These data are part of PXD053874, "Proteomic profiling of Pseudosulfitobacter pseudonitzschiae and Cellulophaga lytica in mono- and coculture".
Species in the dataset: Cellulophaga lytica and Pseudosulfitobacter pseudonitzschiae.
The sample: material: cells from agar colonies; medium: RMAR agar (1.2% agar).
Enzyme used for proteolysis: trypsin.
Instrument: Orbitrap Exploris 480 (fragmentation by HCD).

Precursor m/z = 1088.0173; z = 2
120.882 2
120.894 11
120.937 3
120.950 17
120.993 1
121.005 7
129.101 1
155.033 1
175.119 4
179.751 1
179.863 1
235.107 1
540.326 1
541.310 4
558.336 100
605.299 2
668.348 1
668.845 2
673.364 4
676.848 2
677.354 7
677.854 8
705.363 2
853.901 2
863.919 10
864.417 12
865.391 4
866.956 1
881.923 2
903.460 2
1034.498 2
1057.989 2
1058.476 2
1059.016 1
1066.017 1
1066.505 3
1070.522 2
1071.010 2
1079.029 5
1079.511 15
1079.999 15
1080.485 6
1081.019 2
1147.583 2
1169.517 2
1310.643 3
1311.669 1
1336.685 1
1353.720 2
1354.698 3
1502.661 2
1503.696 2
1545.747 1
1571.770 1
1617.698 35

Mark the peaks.
y1 at 175.119, y5 at 558.336, y6 at 673.364, y8 at 903.460, y9 at 1034.498, y10 at 1147.583, y11 at 1310.643, y14^2+ at 863.919, b2 at 235.107, b5 at 605.299, b7 at 865.391, b12 at 1502.661, b13 at 1617.698, y5-H2O at 540.326, y5-NH3 at 541.310, precursor-NH3^2+ at 1079.511, y14^2+ iso1 at 864.417

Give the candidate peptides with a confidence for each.
AYVDRMEYLMTEDPKASR
Conf.: secure

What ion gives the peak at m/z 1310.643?
What appears at m/z 1310.643 is y11, namely the last 11 residues (YLMTEDPKASR), charge 1+.

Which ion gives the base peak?
The ion observed at m/z 558.336 is y5. It represents the last 5 residues (PKASR), charge 1+.

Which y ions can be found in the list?
y1, y5, y6, y8, y9, y10, y11 and y14.

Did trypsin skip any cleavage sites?
2, C-terminal to R5 and K15.